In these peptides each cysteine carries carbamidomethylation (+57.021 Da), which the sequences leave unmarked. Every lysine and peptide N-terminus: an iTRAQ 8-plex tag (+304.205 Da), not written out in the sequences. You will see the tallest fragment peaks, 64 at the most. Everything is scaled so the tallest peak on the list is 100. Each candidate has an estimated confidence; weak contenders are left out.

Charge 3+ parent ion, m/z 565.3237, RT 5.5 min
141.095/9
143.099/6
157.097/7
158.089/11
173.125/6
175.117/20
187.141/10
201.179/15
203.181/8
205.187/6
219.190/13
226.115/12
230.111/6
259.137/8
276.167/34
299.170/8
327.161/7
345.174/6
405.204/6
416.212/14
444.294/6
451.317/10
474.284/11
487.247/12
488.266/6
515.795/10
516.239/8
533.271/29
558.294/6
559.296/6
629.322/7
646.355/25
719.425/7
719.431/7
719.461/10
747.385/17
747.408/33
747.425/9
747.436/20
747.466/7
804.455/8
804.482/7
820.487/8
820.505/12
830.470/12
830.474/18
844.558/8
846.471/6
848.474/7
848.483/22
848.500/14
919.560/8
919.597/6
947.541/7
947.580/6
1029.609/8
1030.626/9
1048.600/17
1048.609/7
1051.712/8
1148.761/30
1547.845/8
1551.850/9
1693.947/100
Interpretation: RASGATVTIQETR
Probability correct: 99%
Elemental formula: C63[13C]7H124N23[15N]O24
Share of listed intensity explained: 47%
Cleavages seen: 8 of 12
Fragment ions:
mz,ion
175.117,y1+
276.167,y2+
405.204,y3+
533.271,y4+
646.355,y5+
747.408,y6+
846.471,y7+
747.436,b5+
848.483,b6+
947.541,b7+
474.284,b7++
1048.609,b8+
259.137,y2-NH3+
516.239,y4-NH3+
629.322,y5-NH3+
830.474,b6-H2O+
515.795,b8-H2O++
919.560,a7+
1693.947,precursor+

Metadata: Species: Arachis hypogaea. Sample details: run type: fraction series; material: shell; extract: high-pH reversed-phase peptide fraction; itraq channels: mixed treatment conditions. Digestion enzyme: trypsin. Acquisition was done on TripleTOF 5600.